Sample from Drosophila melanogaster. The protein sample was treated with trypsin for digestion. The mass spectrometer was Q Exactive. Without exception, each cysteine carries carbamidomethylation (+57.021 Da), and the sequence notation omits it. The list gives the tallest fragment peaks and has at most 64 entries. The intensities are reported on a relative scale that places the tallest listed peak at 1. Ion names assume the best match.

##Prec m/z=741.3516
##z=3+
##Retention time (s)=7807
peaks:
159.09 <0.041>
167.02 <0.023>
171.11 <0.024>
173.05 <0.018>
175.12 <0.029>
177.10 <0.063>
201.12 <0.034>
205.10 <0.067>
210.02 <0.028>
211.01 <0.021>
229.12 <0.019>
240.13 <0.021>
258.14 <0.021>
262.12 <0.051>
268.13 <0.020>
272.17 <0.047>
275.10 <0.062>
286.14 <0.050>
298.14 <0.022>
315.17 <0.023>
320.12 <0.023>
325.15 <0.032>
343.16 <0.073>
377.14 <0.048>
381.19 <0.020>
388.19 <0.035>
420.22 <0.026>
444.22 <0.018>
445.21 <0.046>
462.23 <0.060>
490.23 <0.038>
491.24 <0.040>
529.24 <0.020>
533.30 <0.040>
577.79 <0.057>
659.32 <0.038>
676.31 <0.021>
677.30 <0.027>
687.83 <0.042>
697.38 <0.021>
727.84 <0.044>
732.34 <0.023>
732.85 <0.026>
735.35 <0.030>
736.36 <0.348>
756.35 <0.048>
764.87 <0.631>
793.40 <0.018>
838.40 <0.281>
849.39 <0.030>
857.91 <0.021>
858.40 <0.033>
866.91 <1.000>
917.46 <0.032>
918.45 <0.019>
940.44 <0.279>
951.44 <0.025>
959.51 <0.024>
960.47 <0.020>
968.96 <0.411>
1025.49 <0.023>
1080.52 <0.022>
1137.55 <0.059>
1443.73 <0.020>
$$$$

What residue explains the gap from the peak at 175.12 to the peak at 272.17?
Taking the difference yields 97.05, in agreement with proline (P), residue mass 97.05.

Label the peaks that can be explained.
y1 +R at 175.12 | y2 +P at 272.17 | y10^2 at 577.79 | y11^2 +Y at 659.32 | y12^2 +G at 687.83 | y13^2 +P at 736.36 | y14^2 +G at 764.87 | y15^2 +F at 838.40 | y16^2 +G at 866.91 | y17^2 +F at 940.44 | y18^2 +G at 968.96 | y19^2 +L at 1025.49 | b2 +GD at 173.05 | b3 +L at 286.14 | b4 +G at 343.16 | b5 +F at 490.23 | y6-17 at 697.38 | y8-17 at 917.46 | y9-17 at 1080.52 | y10-17 at 1137.55 | y13-17^2 at 727.84 | y14-17^2 at 756.35 | y16-18^2 at 857.91 | y16-17^2 at 858.40 | b3-18 at 268.13 | b4-18 at 325.15 | b6-18 at 529.24 | b7-18 at 676.31 | a3 at 258.14 | a4 at 315.17 | a5 at 462.23 | int. LG at 171.11 | int. GF-28 at 177.10 | int. DL-28 at 201.12 | int. GF at 205.10 | int. DL at 229.12 | int. GFG at 262.12

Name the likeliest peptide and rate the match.
GDLGFGFGPGYGYGYGQTRPR (99%)

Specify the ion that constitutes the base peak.
m/z 866.91 is identified as y16^2, representing the last 16 residues (GFGPGYGYGYGQTRPR), charge 2+.

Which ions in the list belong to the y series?
y1, y2, y10, y11, y12, y13, y14, y15, y16, y17, y18 and y19.

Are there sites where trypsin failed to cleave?
Missed sites: 0.